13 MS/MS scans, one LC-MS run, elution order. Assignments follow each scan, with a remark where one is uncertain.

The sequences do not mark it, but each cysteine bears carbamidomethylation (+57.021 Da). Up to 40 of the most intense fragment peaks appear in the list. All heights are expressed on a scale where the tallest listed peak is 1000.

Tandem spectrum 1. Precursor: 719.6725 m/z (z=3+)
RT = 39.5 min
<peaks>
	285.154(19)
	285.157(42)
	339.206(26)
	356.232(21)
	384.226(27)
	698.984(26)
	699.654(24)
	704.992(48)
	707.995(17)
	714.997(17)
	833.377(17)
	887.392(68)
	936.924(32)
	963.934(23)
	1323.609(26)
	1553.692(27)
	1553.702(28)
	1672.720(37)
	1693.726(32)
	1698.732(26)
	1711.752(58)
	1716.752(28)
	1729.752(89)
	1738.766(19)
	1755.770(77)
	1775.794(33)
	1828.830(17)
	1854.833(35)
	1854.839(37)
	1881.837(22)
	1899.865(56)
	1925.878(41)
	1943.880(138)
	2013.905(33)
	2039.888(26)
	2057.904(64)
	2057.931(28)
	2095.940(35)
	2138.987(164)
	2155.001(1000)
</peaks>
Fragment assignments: y8 at 833.377 | y16 at 1716.752 | y17^2 +G at 887.392 | y18^2 +V at 936.924 | y19 +A at 1943.880 | y20 +N at 2057.931 | b3 +VNA at 285.157 | b4 +V at 384.226 | b15 at 1553.692 | b19 at 1925.878 | y16-H2O at 1698.732 | y17-H2O at 1755.770 | y18-H2O at 1854.833 | y19-NH3^2 at 963.934 | y20-H2O at 2039.888 | a4 at 356.232
Matches:
1. VNAVGYGESRPVADNATAEGR plus an aluminium ion in place of three protons (+23.958 Da), site not determined, probability 40%

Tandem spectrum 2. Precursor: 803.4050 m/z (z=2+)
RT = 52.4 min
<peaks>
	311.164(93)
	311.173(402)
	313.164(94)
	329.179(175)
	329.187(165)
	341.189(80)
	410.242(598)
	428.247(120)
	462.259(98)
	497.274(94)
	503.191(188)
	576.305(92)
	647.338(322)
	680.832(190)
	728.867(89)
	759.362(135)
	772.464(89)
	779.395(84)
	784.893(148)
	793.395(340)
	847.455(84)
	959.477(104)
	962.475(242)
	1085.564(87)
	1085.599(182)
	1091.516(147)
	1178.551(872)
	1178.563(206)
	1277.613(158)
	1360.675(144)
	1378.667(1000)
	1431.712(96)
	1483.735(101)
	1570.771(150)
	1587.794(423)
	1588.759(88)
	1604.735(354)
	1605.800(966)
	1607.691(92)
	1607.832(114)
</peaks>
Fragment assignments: no assignments
Matches: not identified

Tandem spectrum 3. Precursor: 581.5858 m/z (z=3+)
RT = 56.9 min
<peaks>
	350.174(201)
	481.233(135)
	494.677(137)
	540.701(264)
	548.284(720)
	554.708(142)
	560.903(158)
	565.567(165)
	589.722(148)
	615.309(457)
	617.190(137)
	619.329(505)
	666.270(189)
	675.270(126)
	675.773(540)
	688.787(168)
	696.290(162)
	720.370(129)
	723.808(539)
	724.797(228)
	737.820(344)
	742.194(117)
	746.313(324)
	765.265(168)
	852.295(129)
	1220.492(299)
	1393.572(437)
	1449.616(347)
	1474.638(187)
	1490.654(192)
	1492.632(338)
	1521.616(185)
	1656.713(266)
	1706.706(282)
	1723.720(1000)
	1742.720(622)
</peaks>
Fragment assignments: y5 at 548.284 | y6 +A at 619.329 | y7 +T at 720.370 | y13 at 1393.572 | y14 +V at 1492.632 | b3 +SYV at 350.174 | b6 +E[Cation:Al]DF at 765.265 | b7 +S at 852.295 | y10-NH3^2 at 481.233 | y14-H2O at 1474.638 | y14-H2O^2 at 737.820 | prec at 1742.720
Matches:
1. SYVEDFSNGTAGALCK, carrying an aluminium ion in place of three protons (+23.958 Da) at an undetermined site, probability 40%

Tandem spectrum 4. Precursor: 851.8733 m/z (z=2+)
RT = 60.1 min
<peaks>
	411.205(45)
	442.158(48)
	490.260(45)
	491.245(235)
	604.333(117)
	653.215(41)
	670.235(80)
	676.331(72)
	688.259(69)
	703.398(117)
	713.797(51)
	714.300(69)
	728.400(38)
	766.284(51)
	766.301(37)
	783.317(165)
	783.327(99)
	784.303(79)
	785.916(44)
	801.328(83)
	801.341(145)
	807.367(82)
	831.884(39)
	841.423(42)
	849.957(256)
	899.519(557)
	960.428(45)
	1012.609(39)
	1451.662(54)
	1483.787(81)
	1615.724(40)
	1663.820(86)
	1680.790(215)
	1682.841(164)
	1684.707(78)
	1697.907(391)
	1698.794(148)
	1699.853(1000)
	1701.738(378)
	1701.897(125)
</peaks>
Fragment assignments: y4 at 491.245 | y6 +NA at 676.331 | y7 +M at 807.367 | y12^2 at 713.797 | y12^2+i at 714.300
Matches:
1. LYQNMDMMNADISR[Deamidated], probability 30%
2. LYQNMDMMN[Deamidated]ADISR, probability 20%
Positional isomers that this scan does not fully resolve.

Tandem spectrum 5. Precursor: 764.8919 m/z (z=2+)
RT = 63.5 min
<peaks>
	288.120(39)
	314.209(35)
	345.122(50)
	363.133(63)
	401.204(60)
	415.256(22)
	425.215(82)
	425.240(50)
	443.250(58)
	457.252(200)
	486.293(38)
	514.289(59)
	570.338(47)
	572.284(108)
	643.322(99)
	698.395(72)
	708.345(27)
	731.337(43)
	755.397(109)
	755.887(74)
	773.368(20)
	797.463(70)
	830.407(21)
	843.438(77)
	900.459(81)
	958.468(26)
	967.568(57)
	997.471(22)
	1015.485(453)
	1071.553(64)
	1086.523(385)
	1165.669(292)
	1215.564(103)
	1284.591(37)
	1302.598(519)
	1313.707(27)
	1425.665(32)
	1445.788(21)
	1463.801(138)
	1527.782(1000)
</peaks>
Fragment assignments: y4 at 457.252 | y5 +I at 570.338 | y6 +Q at 698.395 | y7 +V at 797.463 | y9 +GL at 967.568 | y11 +PT at 1165.669 | b4 at 363.133 | b8 at 731.337 | b9 +V at 830.407 | b10 +Q at 958.468 | b11 +I at 1071.553 | b4-H2O at 345.122 | prec-H2O^2 at 755.397 | prec-NH3^2 at 755.887
Matches:
1. AGSM[Oxidation]PTGLVQIPNAR with an M+1 precursor, probability 80%

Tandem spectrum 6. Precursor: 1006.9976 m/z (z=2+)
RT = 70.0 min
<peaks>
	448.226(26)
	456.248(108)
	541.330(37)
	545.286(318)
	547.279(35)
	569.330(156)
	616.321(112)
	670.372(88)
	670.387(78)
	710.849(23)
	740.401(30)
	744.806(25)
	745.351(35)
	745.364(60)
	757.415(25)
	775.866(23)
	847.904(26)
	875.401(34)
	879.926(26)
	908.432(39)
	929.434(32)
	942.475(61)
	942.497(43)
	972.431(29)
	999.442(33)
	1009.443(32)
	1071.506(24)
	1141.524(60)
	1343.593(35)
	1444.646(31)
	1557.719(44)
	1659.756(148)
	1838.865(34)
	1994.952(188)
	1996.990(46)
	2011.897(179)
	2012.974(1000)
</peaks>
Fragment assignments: y3 +W[Oxidation]AR at 448.226 | y4 +P at 545.286 | y5 +A at 616.321 | y6 +E at 745.364 | y7 +Y at 908.432 | y8 +Y at 1071.506 | y11 +SNA at 1343.593 | y12 +T at 1444.646 | y13 +I at 1557.719 | b5 at 456.248 | b6 +I at 569.330 | b7 +T at 670.372 | b8 +S at 757.415 | b10 +NA at 942.497 | b17 at 1838.865 | prec at 2012.974
Matches:
1. GVEGIITSNAYYEAPW[Oxidation]AR, probability 70%

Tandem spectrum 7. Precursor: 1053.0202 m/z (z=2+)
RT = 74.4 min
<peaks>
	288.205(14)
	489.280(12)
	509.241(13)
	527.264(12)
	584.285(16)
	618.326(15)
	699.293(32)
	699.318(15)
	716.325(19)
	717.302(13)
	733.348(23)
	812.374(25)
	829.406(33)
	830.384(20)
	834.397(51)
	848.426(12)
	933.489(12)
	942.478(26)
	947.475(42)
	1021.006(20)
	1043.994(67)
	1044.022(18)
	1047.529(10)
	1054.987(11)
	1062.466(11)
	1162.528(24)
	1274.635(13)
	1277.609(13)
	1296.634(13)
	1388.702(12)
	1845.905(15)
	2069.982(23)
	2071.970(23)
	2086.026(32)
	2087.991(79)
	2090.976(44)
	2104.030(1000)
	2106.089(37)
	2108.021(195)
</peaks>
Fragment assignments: y2 +LR at 288.205 | y9 at 1047.529 | y12 +LLD at 1388.702 | y16 at 1845.905 | b7 at 717.302 | b8 +L at 830.384 | b7-H2O at 699.293 | b8-H2O at 812.374 | prec-CH4SO^2 at 1021.006 | prec-H2O^2 at 1043.994
Matches:
1. TGTN[Deamidated]NDILLDDNGNM[Oxidation]VILR, probability 35%
2. TGTNN[Deamidated]DILLDDNGNM[Oxidation]VILR, probability 30%
3. TGTNNDILLDDN[Deamidated]GNM[Oxidation]VILR, probability 10%
4. TGTNNDILLDDNGNM[Oxidation]VILR with an M+1 precursor, probability 5%

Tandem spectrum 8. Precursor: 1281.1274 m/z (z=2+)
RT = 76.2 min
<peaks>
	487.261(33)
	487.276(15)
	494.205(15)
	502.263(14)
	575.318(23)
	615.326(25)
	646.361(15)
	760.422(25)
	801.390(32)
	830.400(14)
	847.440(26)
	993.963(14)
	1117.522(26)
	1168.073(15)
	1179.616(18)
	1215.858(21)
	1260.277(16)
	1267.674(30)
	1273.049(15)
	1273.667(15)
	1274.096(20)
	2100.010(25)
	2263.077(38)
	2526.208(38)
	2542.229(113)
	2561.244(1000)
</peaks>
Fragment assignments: y4 at 487.261 | y5 +Q at 615.326 | y7 +AD at 801.390 | y10 +NTT at 1117.522 | y18^2 at 993.963 | y19 +I at 2100.010 | y20 +Y at 2263.077 | b5 at 575.318 | b6 +A at 646.361 | b8 +NS at 847.440 | b8-NH3 at 830.400 | prec at 2561.244
Matches:
1. NLAYIANSGPLW[Oxidation]QNTTADQPGWK, probability 35%
2. NLAYIANSGP[Oxidation]LWQNTTADQPGWK, probability 5%
Positional isomers that this scan does not fully resolve.

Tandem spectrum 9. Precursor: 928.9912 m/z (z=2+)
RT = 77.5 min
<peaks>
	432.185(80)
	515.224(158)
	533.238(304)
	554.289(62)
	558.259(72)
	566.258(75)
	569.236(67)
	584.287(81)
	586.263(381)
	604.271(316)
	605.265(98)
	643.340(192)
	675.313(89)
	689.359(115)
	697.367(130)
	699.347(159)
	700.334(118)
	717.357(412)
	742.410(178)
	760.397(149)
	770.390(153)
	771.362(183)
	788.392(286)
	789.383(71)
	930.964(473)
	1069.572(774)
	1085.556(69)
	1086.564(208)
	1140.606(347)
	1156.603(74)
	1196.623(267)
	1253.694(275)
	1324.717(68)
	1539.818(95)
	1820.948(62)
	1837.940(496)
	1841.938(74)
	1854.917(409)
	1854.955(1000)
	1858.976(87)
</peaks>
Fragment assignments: y6 at 643.340 | y7 +V at 742.410 | y10 +PMV at 1069.572 | y11 +A at 1140.606 | y12 +I at 1253.694 | y13 +A at 1324.717 | y15 +NT at 1539.818 | b3 +W[Dioxidation]VN at 432.185 | b4 +T at 533.238 | b5 +A at 604.271 | b6 +I at 717.357 | b7 +A at 788.392 | b4-H2O at 515.224 | b5-H2O at 586.263 | b6-H2O at 699.347 | b6-NH3 at 700.334 | b7-H2O at 770.390 | b7-NH3 at 771.362 | b11-H2O at 1196.623 | a6 at 689.359 | a7 at 760.397
Matches:
1. W[Dioxidation]VNTAIAPMVVGDNLPK, probability 85%
Explained intensity: 58% | Source protein: Uncharacterized protein (A0A6M4B9K2) | Order not fixed by the main ion series: W1-V2, P8-V10, G12-K17

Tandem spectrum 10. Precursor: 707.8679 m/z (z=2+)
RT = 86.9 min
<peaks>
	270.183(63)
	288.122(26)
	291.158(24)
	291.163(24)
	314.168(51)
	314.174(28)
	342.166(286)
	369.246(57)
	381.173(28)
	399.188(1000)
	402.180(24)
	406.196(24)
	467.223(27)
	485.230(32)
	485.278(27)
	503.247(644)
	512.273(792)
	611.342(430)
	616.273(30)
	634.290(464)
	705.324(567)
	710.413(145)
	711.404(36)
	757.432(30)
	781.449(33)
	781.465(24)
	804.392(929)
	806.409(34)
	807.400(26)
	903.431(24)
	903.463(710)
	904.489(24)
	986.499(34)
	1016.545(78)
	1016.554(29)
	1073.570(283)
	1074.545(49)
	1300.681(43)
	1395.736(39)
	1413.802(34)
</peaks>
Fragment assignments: y3 +GSK at 291.163 | y4 +D at 406.196 | y5 +P at 503.247 | y6 +M at 634.290 | y7 +A at 705.324 | y8 +V at 804.392 | y9 +V at 903.463 | y10 +L at 1016.545 | y11 +G at 1073.570 | b3 +[Formyl]-DVV at 342.166 | b4 +G at 399.188 | b5 +L at 512.273 | b6 +V at 611.342 | b7 +V at 710.413 | b8 +A at 781.449 | y5-H2O at 485.230 | y6-H2O at 616.273 | b4-H2O at 381.173 | a3 at 314.168 | int(VGL) at 270.183
Matches:
1. [Formyl]-DVVGLVVAMPDGSK, probability 90%
Explained intensity: 91% | Source protein: Tail fiber protein (A0A6M4B9N9) | Order not fixed by the main ion series: D1-V3, G12-K14

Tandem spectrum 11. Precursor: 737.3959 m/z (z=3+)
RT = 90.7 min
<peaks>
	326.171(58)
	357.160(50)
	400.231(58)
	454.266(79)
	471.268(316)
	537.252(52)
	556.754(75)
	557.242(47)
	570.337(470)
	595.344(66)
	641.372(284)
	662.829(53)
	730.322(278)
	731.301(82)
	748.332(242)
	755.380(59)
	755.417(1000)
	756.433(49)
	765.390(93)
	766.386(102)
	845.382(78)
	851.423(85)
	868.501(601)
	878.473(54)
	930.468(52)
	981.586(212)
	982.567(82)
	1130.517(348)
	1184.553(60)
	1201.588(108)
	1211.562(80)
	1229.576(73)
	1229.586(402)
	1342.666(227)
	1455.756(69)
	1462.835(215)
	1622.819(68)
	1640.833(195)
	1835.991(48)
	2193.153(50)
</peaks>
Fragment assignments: y4 at 400.231 | y5 +A at 471.268 | y6 +V at 570.337 | y7 +A at 641.372 | y8 +N at 755.417 | y9 +I at 868.501 | y10 +L at 981.586 | y15 at 1462.835 | y19 at 1835.991 | b7 at 748.332 | b8 +P at 845.382 | b11 +IDG at 1130.517 | b12 +V at 1229.586 | b13 +L at 1342.666 | b14 +I at 1455.756 | b16 +NA at 1640.833 | b3-H2O at 357.160 | b7-H2O at 730.322 | b7-NH3 at 731.301 | b16-H2O at 1622.819 | a12 at 1201.588 | int(PID) at 326.171 | int(PIDGVL) at 595.344
Matches:
1. ITCTNGTPIDGVLINAVAS[Dehydrated]VGR, probability 85%
Explained intensity: 83% | Source protein: Tail fiber protein (A0A6M4B9N9) | Order not fixed by the main ion series: I1-C3, T4-T7, I9-G11, S19-R22

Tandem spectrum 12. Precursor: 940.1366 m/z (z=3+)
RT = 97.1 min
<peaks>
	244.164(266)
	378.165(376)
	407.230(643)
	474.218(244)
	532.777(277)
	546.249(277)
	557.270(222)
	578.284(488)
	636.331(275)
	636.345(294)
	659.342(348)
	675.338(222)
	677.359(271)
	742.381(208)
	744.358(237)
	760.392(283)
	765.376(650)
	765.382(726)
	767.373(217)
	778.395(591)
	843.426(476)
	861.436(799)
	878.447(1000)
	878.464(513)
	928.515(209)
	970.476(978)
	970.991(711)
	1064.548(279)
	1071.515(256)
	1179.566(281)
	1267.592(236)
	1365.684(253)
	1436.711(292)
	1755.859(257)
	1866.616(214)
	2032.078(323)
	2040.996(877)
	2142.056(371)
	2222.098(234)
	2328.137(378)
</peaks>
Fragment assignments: no assignments
Matches: not identified

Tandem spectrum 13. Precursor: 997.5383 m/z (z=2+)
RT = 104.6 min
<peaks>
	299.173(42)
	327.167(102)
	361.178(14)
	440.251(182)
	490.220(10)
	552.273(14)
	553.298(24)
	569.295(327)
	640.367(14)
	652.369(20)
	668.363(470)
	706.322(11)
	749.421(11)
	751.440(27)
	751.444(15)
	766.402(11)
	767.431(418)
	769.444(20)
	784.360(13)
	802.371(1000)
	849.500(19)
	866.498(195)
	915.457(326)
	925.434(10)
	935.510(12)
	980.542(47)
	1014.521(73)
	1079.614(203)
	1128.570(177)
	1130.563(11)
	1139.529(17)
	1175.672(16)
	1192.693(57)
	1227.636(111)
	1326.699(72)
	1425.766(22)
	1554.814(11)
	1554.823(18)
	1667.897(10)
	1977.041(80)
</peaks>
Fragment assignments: y4 at 490.220 | y7 +PNT at 802.371 | y8 +I at 915.457 | y9 +V at 1014.521 | y10 +N at 1128.570 | y11 +V at 1227.636 | y12 +V at 1326.699 | y13 +V at 1425.766 | y14 +E at 1554.814 | y15 +L at 1667.897 | b3 +[Formyl]-ANI at 327.167 | b4 +L at 440.251 | b5 +E at 569.295 | b6 +V at 668.363 | b7 +V at 767.431 | b8 +V at 866.498 | b9 +N at 980.542 | b10 +V at 1079.614 | b11 +I at 1192.693 | y7-H2O at 784.360 | b5-NH3 at 552.273 | b7-H2O at 749.421 | b11-NH3 at 1175.672 | a3 at 299.173 | a6 at 640.367
Matches:
1. [Formyl]-ANILEVVVNVIPNTEGER, probability 90%
Explained intensity: 93% | Source protein: Tail fiber protein (A0A6M4B9N9) | Order not fixed by the main ion series: A1-I3, P12-T14, E15-R18

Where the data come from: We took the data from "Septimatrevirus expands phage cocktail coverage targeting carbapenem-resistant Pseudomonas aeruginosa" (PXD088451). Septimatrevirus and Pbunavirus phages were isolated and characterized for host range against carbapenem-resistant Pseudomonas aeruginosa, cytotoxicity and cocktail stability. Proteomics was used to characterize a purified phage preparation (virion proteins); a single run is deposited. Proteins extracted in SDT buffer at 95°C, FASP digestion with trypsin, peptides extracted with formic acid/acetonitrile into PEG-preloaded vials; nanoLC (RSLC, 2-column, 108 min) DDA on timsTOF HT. Enzyme: trypsin. The mass spectrometer used for acquisition was timsTOF HT.